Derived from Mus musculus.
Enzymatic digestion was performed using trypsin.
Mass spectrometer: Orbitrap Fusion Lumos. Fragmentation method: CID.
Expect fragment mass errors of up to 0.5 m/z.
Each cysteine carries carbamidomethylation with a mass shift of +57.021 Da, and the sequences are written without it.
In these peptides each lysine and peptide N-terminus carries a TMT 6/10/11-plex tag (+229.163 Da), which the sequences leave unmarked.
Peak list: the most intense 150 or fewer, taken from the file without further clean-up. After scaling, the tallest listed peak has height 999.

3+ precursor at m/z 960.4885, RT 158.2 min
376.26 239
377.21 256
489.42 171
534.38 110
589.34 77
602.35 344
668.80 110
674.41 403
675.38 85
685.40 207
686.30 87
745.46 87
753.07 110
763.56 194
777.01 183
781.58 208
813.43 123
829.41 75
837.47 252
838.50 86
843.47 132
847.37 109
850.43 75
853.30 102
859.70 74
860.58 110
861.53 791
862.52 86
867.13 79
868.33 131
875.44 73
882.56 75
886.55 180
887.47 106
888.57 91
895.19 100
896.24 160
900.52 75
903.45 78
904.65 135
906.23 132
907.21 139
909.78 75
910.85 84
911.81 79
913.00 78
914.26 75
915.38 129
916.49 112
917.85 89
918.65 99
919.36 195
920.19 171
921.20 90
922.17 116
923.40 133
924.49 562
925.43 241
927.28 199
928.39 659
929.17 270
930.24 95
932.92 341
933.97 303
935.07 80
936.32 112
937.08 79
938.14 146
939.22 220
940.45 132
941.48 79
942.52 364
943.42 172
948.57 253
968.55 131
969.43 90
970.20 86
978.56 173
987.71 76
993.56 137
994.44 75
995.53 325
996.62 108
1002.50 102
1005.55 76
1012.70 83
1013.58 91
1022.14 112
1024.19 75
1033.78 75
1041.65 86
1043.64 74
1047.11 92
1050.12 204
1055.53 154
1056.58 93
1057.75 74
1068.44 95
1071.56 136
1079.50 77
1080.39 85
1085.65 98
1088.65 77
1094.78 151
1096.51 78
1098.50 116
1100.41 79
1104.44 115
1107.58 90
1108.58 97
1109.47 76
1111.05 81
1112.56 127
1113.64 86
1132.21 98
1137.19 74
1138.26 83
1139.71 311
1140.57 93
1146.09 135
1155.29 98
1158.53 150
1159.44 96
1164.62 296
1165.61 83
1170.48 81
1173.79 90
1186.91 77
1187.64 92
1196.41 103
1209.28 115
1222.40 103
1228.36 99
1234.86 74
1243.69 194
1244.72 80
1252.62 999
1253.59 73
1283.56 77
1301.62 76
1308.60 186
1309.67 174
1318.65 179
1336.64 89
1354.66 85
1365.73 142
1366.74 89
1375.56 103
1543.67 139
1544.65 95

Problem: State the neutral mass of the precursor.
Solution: Mass (neutral) 2878.444 Da, computed as (m/z − 1.00728) × 3.

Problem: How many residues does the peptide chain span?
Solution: 27 amino acid residues.

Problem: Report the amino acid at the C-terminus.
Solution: Lysine, i.e. K.

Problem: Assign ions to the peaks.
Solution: 376.26 (y_1 +K), 489.42 (y_2 +L), 674.41 (y_4 +GQ), 837.47 (y_5 +Y), 924.49 (y_6 +S), 995.53 (y_7 +A), 1108.58 (y_8 +L), 1165.61 (y_9 +G), 1336.64 (y_12 +GGG), 753.07 (y_14++ +PA), 781.58 (y_15++ +G), 861.53 (y_16++ +C), 948.57 (y_18++ +SS), 1005.55 (y_20++ +GG), 1139.71 (y_23++ +PNG), 377.21 (b_1 +F), 602.35 (b_4 +PGA), 813.43 (b_6 +PN), 1071.56 (b_10), 1158.53 (b_11 +S), 1375.56 (b_13 +CG), 1543.67 (b_15 +PA), 829.41 (b_17++ +GG), 886.55 (b_19++ +GG), 1022.14 (b_22++ +LAS), 1132.21 (b_24++ +YG), 1301.62 (b_12-NH3), 978.56 (b_21++ or y_7-NH3), 675.38 (y_4 M+1), 838.50 (y_5 M+1), 925.43 (y_6 M+1), 996.62 (y_7 M+1), 1109.47 (y_8 M+1), 1159.44 (b_11 M+1), 1544.65 (b_15 M+1)

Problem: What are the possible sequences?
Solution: FPGAPNGGGSSCGPAGGGGLASYGQLK
Conf.: almost certain, 99%

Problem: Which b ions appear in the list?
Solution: b1, b4, b6, b10, b11, b13, b15, b17, b19, b22 and b24.